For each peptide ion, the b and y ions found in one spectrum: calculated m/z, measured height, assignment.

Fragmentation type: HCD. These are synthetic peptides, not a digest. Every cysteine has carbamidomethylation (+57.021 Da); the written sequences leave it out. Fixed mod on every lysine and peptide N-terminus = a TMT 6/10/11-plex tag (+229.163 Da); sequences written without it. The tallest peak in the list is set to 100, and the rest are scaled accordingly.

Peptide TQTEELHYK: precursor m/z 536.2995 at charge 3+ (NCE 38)
331.218 4 b1
338.703 45 y3++
376.276 47 y1
395.245 7 y4++
459.276 9 b2
459.766 2 y5++
534.780 10 b7++
539.339 100 y2
560.324 10 b3
616.311 1 b8++
676.398 23 y3
689.367 25 b4
789.482 4 y4
818.409 59 b5
918.525 1 y5
931.493 29 b6

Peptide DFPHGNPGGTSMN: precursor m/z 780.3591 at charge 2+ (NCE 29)
133.061 16 y1
264.101 10 y2
345.197 46 b1
351.133 4 y3
449.224 89 b6++
452.181 3 y4
492.266 49 b2
497.751 15 b7++
509.202 4 y5
526.262 27 b8++
554.772 27 b9++
589.318 11 b3
605.296 25 b10++
648.812 29 b11++
663.277 65 y7
714.332 9 b12++
726.377 41 b4
783.399 21 b5
834.341 5 y9
897.442 100 b6
1051.516 13 b8

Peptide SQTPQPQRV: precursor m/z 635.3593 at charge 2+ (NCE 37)
274.187 6 y2
317.202 24 b1
402.246 2 y3
445.261 33 b2
499.299 24 y4
546.308 75 b3
576.820 37 b8++
627.357 13 y5
643.361 2 b4
724.410 42 y6
771.420 100 b5
825.458 16 y7
953.516 18 y8
996.531 9 b7

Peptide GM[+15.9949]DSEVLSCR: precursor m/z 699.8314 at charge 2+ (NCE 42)
175.119 100 y1
287.192 35 b1
335.150 28 y2
422.182 21 y3
434.227 3 b2
535.266 15 y4
549.254 9 b3
634.334 34 y5
636.286 3 b4
763.377 12 y6
765.329 17 b5
850.409 65 y7
864.397 8 b6
965.436 19 y8
977.481 1 b7

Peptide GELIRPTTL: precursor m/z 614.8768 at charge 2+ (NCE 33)
233.150 27 y2
287.192 13 b1
399.755 100 b5++
416.234 33 b2
431.250 40 y4
498.806 13 b7++
529.318 40 b3
549.329 33 b8++
587.351 13 y5
642.402 40 b4
700.435 7 y6
798.503 13 b5
813.519 20 y7